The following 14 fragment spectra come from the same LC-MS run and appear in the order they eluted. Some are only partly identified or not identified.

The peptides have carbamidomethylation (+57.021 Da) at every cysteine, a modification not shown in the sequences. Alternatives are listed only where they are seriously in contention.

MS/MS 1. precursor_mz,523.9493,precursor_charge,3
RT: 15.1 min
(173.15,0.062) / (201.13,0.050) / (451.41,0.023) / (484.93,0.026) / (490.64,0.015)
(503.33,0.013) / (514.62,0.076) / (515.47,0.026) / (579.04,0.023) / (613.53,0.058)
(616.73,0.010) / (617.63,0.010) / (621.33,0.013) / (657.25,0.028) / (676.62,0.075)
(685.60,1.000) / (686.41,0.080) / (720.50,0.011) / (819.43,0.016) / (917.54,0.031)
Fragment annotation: 484.93 -> y9++ | 613.53 -> y12++ | 657.25 -> y13++ | 685.60 -> y14++ | 201.13 -> b2+ | 173.15 -> a2+
Hits: {"TVGSGSIGQVHSATLR": "strong, 90%"}
Monoisotopic mass: 1568.8271 Da
Error: -0.6 ppm
Bond coverage: 4 of 15

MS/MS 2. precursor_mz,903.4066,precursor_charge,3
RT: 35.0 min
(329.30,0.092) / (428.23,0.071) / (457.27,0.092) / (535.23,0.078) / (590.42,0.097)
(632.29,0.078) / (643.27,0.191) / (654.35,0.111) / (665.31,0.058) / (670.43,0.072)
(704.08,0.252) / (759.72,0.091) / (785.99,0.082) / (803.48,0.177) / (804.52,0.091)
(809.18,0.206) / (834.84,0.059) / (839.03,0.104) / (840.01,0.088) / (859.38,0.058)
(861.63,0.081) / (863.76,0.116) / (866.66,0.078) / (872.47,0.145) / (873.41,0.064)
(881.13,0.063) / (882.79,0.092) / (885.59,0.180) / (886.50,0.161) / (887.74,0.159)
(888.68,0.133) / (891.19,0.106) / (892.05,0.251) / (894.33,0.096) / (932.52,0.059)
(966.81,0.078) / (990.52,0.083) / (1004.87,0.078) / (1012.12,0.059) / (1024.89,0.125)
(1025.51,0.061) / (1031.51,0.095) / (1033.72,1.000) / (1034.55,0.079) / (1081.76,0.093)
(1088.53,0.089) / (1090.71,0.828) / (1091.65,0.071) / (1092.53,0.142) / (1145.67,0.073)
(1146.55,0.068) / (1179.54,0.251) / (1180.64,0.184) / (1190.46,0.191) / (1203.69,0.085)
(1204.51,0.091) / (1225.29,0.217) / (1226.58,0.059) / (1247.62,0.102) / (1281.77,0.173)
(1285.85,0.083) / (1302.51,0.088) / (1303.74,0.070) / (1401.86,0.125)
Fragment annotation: 803.48 -> y7+ | 932.52 -> y8+ | 1092.53 -> y9+ | 1179.54 -> y10+ | 590.42 -> y10++ | 654.35 -> y11++ | 704.08 -> y12++ | 834.84 -> y14++ | 863.76 -> y15++ | 892.05 -> y16++ | 1033.72 -> y19++ | 1090.71 -> y20++ | 1190.46 -> y22++ | 329.30 -> b3+ | 643.27 -> b6+ | 1203.69 -> b12+ | 1401.86 -> b14+ | 809.18 -> b16++ | 1225.29 -> b23++ | 1281.77 -> b24++ | 428.23 -> y4-H2O+ | 670.43 -> y6-H2O+ | 804.52 -> y7+ 13C | 1180.64 -> y10+ 13C
Hits: {"SQLAENPGEGGYVVQSCEDQNDALK": "very strong, 99%"}
Monoisotopic mass: 2707.2032 Da
Error: -1.9 ppm
Bond coverage: 15 of 24

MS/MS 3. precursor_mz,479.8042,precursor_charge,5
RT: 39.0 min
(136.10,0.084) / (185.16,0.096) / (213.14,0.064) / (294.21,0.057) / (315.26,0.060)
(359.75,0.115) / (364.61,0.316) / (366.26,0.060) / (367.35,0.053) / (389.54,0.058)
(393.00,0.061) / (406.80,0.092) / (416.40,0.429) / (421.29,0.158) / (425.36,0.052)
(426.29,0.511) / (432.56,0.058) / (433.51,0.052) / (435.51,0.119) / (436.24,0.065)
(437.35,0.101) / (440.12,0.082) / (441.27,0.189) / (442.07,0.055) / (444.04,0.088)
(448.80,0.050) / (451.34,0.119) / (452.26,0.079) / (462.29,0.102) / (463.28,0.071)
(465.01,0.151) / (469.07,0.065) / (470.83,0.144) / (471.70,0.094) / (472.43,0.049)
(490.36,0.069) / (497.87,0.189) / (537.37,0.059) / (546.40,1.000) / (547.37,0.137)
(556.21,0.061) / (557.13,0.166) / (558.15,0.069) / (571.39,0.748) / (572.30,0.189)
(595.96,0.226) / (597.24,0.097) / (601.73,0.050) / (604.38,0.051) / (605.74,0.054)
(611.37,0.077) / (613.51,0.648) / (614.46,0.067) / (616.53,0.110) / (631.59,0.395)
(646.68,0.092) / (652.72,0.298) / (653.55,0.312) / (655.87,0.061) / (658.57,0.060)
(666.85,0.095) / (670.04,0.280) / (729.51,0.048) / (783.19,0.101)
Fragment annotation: 571.39 -> y5+ | 359.75 -> y6++ | 416.40 -> y7++ | 497.87 -> y8++ | 546.40 -> y9++ | 364.61 -> y9+++ | 652.72 -> b9++ | 783.19 -> b11++ | 136.10 -> imm(Y) | 572.30 -> y5+ 13C
Hits: {"DRDMYHCYYPYLFDHGDK": "strong, 90%"}
Monoisotopic mass: 2393.9834 Da
Error: +0.5 ppm
Bond coverage: 5 of 17

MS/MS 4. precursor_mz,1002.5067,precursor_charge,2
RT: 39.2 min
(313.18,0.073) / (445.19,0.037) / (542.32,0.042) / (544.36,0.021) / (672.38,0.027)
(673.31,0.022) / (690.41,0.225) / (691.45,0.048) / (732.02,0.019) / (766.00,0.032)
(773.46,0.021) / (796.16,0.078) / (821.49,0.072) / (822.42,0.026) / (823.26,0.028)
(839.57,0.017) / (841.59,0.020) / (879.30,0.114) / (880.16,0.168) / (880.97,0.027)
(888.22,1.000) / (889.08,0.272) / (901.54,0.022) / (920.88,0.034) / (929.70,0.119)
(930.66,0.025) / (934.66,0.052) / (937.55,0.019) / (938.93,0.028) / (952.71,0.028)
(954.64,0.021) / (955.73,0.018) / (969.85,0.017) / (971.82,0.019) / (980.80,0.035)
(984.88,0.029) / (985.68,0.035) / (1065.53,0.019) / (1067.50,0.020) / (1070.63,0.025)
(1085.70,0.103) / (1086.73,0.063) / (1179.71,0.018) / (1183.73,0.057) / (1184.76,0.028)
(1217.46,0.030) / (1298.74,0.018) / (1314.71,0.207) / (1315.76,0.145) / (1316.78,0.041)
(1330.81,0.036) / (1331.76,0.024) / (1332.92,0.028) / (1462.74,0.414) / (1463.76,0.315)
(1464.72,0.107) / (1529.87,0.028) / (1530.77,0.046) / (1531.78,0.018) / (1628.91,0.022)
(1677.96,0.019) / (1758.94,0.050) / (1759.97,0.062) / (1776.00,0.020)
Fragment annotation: 690.41 -> y6+ | 821.49 -> y7+ | 934.66 -> y8+ | 1065.53 -> y9+ | 1462.74 -> y12+ | 796.16 -> y13++ | 888.22 -> y15++ | 542.32 -> b5+ | 1070.63 -> b9+ | 1183.73 -> b10+ | 1314.71 -> b11+ | 1758.94 -> b15+ | 880.16 -> b15++ | 929.70 -> b16++ | 672.38 -> y6-H2O+ | 879.30 -> y15-H2O++ | 691.45 -> y6+ 13C | 822.42 -> y7+ 13C | 1184.76 -> b10+ 13C | 1315.76 -> b11+ 13C | 1463.76 -> y12+ 13C | 1759.97 -> b15+ 13C
Hits: {"TKPSKPWNMLMPTMDVK": "very strong, 99%"}
Monoisotopic mass: 2003.0042 Da
Error: -2.7 ppm
Bond coverage: 9 of 16

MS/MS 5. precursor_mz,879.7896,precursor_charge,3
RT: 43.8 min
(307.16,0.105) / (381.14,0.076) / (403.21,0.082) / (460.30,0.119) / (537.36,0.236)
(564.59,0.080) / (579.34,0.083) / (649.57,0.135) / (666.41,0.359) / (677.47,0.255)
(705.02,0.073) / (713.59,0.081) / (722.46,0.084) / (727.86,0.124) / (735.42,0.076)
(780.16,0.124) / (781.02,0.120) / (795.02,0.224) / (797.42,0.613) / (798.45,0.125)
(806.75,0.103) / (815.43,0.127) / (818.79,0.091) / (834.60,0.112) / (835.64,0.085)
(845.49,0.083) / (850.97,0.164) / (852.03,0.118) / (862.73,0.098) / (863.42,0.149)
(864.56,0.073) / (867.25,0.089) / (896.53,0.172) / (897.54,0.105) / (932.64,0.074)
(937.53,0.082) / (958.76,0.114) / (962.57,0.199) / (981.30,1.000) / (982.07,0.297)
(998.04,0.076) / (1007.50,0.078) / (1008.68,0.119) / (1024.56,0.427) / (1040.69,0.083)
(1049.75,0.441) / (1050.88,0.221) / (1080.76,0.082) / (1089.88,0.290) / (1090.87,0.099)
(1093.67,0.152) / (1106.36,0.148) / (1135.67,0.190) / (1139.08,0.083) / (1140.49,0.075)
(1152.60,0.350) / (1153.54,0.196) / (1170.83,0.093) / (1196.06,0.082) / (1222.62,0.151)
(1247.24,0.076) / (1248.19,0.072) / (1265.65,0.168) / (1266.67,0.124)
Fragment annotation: 460.30 -> y4+ | 722.46 -> y6+ | 937.53 -> y8+ | 1008.68 -> y9+ | 932.64 -> y17++ | 981.30 -> y18++ | 1049.75 -> y19++ | 1106.36 -> y20++ | 1170.83 -> y21++ | 677.47 -> b6+ | 780.16 -> b14++ | 815.43 -> b15++ | 850.97 -> b16++ | 958.76 -> b18++ | 1089.88 -> b20++ | 1139.08 -> b21++ | 1196.06 -> b22++ | 1080.76 -> b20-H2O++
Hits: {"LALEIHPDRNPSQSAASQFDVLTK": "very strong, 99%"}
Monoisotopic mass: 2636.3558 Da
Error: -3.4 ppm
Bond coverage: 12 of 23

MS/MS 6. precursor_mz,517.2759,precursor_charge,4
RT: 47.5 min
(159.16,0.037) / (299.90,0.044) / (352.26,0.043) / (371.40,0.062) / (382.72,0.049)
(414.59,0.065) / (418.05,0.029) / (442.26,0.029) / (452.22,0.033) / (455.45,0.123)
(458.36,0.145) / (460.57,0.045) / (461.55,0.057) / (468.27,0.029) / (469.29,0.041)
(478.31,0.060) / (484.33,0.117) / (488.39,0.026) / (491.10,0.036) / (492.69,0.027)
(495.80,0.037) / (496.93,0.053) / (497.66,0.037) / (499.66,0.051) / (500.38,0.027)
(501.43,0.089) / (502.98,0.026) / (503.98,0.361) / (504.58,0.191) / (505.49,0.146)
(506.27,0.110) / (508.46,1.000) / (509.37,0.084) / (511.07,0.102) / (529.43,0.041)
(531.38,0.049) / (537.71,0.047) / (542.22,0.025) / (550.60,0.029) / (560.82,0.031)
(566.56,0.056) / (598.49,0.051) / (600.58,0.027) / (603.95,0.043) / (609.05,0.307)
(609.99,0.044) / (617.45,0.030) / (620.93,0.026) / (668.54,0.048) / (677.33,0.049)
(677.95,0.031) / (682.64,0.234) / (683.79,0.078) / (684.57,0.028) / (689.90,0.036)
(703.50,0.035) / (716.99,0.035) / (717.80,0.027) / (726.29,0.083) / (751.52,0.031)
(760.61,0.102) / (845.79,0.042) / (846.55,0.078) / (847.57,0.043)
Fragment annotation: 458.36 -> y4+ | 529.43 -> y5+ | 703.50 -> y7+ | 609.05 -> b10++ | 682.64 -> b11++ | 455.45 -> b11+++ | 726.29 -> b12++ | 484.33 -> b12+++ | 760.61 -> b13-H2O++
Hits: {"VHDPQHILYLFSSASPVR": "very strong, 99%"}
Monoisotopic mass: 2065.0745 Da
Error: -0.0 ppm
Bond coverage: 5 of 17

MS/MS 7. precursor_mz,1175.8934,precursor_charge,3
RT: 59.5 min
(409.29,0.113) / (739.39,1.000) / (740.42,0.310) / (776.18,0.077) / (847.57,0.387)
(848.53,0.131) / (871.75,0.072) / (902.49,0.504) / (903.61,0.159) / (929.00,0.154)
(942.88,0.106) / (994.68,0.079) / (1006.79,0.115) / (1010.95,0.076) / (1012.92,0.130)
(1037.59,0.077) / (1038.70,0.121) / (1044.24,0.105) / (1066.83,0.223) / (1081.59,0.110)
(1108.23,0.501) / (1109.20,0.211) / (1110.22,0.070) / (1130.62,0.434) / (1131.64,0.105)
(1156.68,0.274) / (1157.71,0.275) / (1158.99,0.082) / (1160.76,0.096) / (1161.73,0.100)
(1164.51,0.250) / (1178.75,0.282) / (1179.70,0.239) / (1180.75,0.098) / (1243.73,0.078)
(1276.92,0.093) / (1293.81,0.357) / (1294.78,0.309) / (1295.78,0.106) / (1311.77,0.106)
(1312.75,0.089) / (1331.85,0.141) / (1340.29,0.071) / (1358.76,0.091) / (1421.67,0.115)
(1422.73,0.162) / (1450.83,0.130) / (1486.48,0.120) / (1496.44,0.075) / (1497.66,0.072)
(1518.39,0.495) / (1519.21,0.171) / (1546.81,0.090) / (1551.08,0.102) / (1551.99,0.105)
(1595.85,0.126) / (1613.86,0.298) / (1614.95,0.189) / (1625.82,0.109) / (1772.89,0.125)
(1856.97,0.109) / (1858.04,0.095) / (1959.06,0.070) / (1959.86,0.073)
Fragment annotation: 409.29 -> y3+ | 847.57 -> y7+ | 994.68 -> y8+ | 1081.59 -> y9+ | 1178.75 -> y10+ | 1293.81 -> y11+ | 1421.67 -> y12+ | 776.18 -> y13++ | 942.88 -> y16++ | 1108.23 -> y19++ | 739.39 -> y19+++ | 1066.83 -> y28+++ | 1311.77 -> b12+ | 1340.29 -> b24++ | 1160.76 -> y10-H2O+ | 1161.73 -> y10-NH3+ | 1156.68 -> y20-H2O++ | 1959.06 -> b18-NH3+ | 1044.24 -> b19-H2O++ | 1551.08 -> y13+ or b28-NH3++ | 848.53 -> y7+ 13C | 1294.78 -> y11+ 13C | 1312.75 -> b12+ 13C | 1959.86 -> b18-NH3+ 13C
Hits: {"QAEYPPVGRPTDAMEFGEEKDPSFPLVESFR": "strong, 90%"}
Monoisotopic mass: 3524.6558 Da
Error: +0.7 ppm
Bond coverage: 11 of 30

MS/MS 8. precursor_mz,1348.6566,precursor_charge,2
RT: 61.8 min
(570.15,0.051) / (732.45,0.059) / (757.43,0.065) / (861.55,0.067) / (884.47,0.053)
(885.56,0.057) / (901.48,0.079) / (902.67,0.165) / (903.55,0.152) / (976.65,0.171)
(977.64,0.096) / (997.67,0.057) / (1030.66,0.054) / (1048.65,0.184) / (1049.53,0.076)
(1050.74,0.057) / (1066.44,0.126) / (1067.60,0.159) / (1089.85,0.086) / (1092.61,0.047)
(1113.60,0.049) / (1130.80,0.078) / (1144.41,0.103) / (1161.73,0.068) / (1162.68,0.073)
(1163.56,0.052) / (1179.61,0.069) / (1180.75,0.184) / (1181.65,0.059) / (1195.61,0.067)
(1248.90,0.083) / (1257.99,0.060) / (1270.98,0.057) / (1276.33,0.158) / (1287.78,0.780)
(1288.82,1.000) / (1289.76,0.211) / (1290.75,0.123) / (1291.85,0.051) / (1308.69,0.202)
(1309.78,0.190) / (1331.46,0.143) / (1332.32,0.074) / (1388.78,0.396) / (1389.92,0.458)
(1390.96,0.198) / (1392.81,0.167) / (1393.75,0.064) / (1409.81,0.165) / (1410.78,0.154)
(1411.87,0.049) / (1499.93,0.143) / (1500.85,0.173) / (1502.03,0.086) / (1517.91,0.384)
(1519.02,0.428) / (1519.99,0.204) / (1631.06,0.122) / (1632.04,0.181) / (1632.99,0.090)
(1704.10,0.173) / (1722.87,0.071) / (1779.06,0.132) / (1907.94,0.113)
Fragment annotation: 861.55 -> y8+ | 976.65 -> y9+ | 1089.85 -> y10+ | 1287.78 -> y12+ | 1388.78 -> y13+ | 1517.91 -> y14+ | 1631.06 -> y15+ | 1066.44 -> b9+ | 1179.61 -> b10+ | 1308.69 -> b11+ | 1409.81 -> b12+ | 757.43 -> y7-NH3+ | 1499.93 -> y14-H2O+ | 1500.85 -> y14-NH3+ | 901.48 -> b8-H2O+ | 1048.65 -> b9-H2O+ | 1161.73 -> b10-H2O+ | 1162.68 -> b10-NH3+ | 977.64 -> y9+ 13C | 1163.56 -> b10-NH3+ 13C | 1309.78 -> b11+ 13C | 1410.78 -> b12+ 13C | 1502.03 -> y14-NH3+ 13C | 1519.02 -> y14+ 13C
Hits: {"ALTDQTCEFIETPTLDSSAVEQLK": "strong, 90%"}
Monoisotopic mass: 2695.2898 Da
Error: +3.3 ppm
Bond coverage: 7 of 23

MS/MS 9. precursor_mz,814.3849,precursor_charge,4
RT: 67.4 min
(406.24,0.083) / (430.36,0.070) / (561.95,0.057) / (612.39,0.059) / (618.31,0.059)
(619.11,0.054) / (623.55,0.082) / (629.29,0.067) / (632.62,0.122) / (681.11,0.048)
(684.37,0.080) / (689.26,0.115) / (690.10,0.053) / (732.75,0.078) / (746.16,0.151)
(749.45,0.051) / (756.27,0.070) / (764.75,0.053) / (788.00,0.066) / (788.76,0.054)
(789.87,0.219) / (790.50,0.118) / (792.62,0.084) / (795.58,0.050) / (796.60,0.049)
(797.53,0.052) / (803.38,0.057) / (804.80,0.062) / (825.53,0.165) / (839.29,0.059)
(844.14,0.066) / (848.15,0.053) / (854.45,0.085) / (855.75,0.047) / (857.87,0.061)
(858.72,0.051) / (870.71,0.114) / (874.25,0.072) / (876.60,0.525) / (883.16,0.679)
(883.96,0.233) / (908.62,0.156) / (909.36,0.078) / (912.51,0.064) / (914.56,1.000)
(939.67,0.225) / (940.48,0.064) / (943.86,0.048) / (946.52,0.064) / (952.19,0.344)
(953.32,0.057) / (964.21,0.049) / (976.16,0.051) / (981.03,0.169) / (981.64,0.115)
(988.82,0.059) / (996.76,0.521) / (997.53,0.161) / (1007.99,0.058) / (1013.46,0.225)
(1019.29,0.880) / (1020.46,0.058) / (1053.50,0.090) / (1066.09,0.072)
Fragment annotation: 406.24 -> y3+ | 684.37 -> y5+ | 854.45 -> y7+ | 789.87 -> y13++ | 825.53 -> y14++ | 883.16 -> y15++ | 939.67 -> y16++ | 996.76 -> y17++ | 914.56 -> y23+++ | 952.19 -> y24+++ | 981.03 -> y25+++ | 629.29 -> b6+ | 632.62 -> b11++ | 689.26 -> b12++ | 746.16 -> b13++ | 803.38 -> b14++ | 1019.29 -> b18++ or y26+++
Hits: {"AENSLNPTHWLNIDANCSLLHAVYDACR": "very strong, 99%"}
Monoisotopic mass: 3253.5033 Da
Error: +2.2 ppm
Bond coverage: 12 of 27

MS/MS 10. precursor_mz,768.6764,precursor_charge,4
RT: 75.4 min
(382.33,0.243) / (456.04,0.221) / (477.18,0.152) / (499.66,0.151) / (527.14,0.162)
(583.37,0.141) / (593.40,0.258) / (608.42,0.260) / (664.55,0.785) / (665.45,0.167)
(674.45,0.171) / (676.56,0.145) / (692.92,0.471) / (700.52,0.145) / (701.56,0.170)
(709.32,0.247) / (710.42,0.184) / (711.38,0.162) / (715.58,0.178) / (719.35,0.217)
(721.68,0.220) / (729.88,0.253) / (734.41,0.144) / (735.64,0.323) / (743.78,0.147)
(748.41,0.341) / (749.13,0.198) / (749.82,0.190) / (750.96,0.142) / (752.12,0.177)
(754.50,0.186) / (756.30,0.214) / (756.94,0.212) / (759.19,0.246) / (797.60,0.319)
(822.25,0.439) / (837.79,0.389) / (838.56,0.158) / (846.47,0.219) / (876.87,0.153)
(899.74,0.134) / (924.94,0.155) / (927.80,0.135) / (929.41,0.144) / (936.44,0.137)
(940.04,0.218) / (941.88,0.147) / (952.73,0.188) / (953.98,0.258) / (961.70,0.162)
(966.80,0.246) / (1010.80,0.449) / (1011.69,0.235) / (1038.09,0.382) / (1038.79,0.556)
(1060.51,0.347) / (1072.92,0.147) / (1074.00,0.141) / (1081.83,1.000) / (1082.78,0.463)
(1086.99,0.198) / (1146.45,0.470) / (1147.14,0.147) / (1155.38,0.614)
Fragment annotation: 676.56 -> y12++ | 940.04 -> y16++ | 1038.09 -> y18++ | 1081.83 -> y19++ | 721.68 -> y19+++ | 1155.38 -> y20++ | 593.40 -> b5+ | 664.55 -> b6+ | 382.33 -> b7++ | 456.04 -> b8++ | 665.45 -> b6+ 13C
Hits: {"IRPLLAVM(ox)SPVDILWLEALTQNSPHNK": "strong, 90%"}
Monoisotopic mass: 3070.6638 Da
Error: +4.1 ppm
Bond coverage: 7 of 26

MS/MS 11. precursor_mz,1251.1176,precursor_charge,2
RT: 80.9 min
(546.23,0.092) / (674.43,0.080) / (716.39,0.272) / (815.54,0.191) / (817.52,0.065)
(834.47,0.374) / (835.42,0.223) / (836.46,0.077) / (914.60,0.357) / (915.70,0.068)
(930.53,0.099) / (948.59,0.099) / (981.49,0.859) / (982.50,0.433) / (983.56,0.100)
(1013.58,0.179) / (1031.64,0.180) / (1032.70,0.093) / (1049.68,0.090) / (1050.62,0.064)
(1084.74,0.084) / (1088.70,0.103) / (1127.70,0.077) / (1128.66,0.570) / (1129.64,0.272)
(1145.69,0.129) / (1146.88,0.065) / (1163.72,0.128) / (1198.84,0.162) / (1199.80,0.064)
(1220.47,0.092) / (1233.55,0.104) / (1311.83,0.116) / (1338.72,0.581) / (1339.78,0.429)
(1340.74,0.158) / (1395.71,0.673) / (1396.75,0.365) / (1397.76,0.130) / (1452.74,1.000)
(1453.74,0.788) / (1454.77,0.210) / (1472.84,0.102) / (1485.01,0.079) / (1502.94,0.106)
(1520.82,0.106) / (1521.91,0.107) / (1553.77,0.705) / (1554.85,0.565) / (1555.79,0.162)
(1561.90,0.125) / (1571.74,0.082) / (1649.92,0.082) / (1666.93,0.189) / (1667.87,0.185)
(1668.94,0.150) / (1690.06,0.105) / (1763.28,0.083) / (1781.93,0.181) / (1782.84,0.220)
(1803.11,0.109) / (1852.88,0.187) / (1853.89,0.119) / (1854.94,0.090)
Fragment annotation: 546.23 -> y4+ | 674.43 -> y5+ | 834.47 -> y6+ | 981.49 -> y7+ | 1128.66 -> y8+ | 1338.72 -> y10+ | 1395.71 -> y11+ | 1452.74 -> y12+ | 1553.77 -> y13+ | 1666.93 -> y14+ | 1781.93 -> y15+ | 1852.88 -> y16+ | 948.59 -> b9+ | 1049.68 -> b10+ | 1163.72 -> b12+ | 1520.82 -> b15+ | 817.52 -> b8-H2O+ | 930.53 -> b9-H2O+ | 1031.64 -> b10-H2O+ | 1088.70 -> b11-H2O+ | 1145.69 -> b12-H2O+ | 1649.92 -> b16-H2O+ | 982.50 -> y7+ 13C | 1032.70 -> b10-H2O+ 13C | 1050.62 -> b10+ 13C | 1129.64 -> y8+ 13C | 1146.88 -> b12-H2O+ 13C | 1339.78 -> y10+ 13C | 1396.75 -> y11+ 13C | 1453.74 -> y12+ 13C | 1521.91 -> b15+ 13C | 1554.85 -> y13+ 13C | 1782.84 -> y15+ 13C | 1853.89 -> y16+ 13C
Hits: {"LYATSLADLTGGPLFFCQGQWR": "very strong, 99%"}
Monoisotopic mass: 2500.2209 Da
Error: -0.1 ppm
Bond coverage: 12 of 21

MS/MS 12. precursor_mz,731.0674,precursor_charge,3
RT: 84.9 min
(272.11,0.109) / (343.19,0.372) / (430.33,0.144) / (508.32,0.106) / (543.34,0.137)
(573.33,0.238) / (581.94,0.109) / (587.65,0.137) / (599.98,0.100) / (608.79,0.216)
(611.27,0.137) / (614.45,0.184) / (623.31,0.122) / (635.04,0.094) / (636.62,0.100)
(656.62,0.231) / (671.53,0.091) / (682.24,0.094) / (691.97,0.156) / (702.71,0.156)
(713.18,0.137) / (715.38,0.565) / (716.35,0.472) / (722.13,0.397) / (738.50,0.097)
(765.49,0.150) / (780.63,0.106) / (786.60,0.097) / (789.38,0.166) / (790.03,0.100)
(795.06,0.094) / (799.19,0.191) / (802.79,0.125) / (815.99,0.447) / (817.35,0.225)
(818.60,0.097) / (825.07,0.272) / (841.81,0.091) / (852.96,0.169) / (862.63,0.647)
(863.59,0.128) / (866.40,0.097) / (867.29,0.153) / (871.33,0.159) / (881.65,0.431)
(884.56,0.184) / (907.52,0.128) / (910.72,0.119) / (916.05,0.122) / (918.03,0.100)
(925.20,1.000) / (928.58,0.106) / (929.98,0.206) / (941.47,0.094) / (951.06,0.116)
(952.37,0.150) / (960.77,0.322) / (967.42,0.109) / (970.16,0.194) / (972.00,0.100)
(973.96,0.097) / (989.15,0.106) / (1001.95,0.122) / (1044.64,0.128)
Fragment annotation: 272.11 -> y2+ | 343.19 -> y3+ | 430.33 -> y4+ | 543.34 -> y5+ | 614.45 -> y6+ | 715.38 -> y7+ | 862.63 -> y8+ | 608.79 -> b10++ | 789.38 -> b13++ | 825.07 -> b14++ | 881.65 -> b15++ | 925.20 -> b16++ | 960.77 -> b17++ | 815.99 -> b14-H2O++ | 863.59 -> y8+ 13C
Hits: {"RFDLNLLQDTIFTAISAPR": "strong, 90%"}
Monoisotopic mass: 2190.1797 Da
Error: +0.3 ppm
Bond coverage: 8 of 18

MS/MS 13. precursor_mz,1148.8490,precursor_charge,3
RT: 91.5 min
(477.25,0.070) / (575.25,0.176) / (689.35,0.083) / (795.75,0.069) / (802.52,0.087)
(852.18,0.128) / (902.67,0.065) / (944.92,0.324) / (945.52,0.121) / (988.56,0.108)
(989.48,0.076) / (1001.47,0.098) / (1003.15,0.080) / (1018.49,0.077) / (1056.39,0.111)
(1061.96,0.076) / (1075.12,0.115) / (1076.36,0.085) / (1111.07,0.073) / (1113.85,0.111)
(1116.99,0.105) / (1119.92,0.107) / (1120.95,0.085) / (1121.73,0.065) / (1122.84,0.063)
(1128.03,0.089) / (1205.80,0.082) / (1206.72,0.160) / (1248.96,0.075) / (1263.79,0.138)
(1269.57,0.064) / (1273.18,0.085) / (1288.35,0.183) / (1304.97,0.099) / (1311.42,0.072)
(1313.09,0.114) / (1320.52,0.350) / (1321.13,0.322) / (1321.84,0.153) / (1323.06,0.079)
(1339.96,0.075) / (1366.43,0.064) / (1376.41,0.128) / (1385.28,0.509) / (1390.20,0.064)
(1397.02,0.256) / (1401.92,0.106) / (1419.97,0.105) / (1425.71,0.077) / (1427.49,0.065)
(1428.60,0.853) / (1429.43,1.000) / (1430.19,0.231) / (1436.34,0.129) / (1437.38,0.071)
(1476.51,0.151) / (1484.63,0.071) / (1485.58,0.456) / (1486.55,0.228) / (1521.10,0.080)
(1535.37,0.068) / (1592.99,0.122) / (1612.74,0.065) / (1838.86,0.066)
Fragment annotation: 575.25 -> y5+ | 689.35 -> y6+ | 802.52 -> y7+ | 988.56 -> y9+ | 1428.60 -> y13+ | 944.92 -> y16++ | 1001.47 -> y17++ | 1205.80 -> y20++ | 1320.52 -> y22++ | 477.25 -> b4+ | 1128.03 -> b18++ | 1321.84 -> b22++ | 1018.49 -> b9-NH3+ | 1838.86 -> b15-H2O+ | 1313.09 -> b22-H2O++ | 1269.57 -> a11+ | 989.48 -> y9+ 13C
Hits: {"VYDVLSENDDM(ox)FIWLCHTAMSVLNPGDMR": "moderate, 70%", "VYDVLSENDDMFIWLCHTAM(ox)SVLNPGDMR": "very weak, 20%"}
The peaks do not settle the modification site.

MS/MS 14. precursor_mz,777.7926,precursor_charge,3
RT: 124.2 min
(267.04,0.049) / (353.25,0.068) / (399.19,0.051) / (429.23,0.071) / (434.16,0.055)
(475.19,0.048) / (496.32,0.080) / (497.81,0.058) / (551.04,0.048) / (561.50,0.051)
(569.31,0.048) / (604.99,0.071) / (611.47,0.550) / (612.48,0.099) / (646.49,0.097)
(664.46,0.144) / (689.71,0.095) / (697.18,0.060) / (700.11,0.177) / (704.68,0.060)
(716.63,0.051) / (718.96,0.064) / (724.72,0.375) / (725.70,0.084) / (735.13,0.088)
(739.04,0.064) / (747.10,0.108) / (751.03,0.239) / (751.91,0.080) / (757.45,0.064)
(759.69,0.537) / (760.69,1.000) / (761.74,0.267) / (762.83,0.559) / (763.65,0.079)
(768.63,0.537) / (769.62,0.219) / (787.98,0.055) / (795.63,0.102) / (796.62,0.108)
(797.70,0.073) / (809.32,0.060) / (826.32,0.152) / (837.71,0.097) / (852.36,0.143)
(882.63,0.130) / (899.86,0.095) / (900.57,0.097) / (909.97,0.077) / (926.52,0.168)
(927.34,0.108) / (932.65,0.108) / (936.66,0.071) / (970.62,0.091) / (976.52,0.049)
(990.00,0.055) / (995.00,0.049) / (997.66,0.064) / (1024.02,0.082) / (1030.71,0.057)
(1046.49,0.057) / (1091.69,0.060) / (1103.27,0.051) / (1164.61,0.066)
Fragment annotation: 611.47 -> y5+ | 724.72 -> y6+ | 837.71 -> y7+ | 936.66 -> y8+ | 768.63 -> y14++ | 932.65 -> y17++ | 353.25 -> b4+ | 569.31 -> b6+ | 795.63 -> b8+ | 997.66 -> b10+ | 664.46 -> b7-H2O+ | 689.71 -> b14-H2O++ | 739.04 -> b15-H2O++ | 852.36 -> b17-H2O++ | 900.57 -> b18-H2O++ | 612.48 -> y5+ 13C | 725.70 -> y6+ 13C
Hits: {"(pyro)-QVAADTLIDSDLLGVLIPLLLR": "very strong, 98%"}
Monoisotopic mass: 2330.3461 Da
Error: +4.2 ppm
Bond coverage: 9 of 21

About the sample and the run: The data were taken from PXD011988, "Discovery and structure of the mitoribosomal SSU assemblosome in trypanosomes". The sample was obtained from Trypanosoma brucei brucei TREU927. Affinity-purified small subunit assembly intermediate of the Trypanosoma brucei mitochondrial ribosome was analysed by LC-MS/MS to inventory mitoribosomal proteins and maturation factors. The inventory supported a cryo-EM structure. No comparison groups are designed. Digestion enzyme: trypsin. Data were collected on LTQ Orbitrap Elite. Fragment m/z values are accurate only to about 0.5.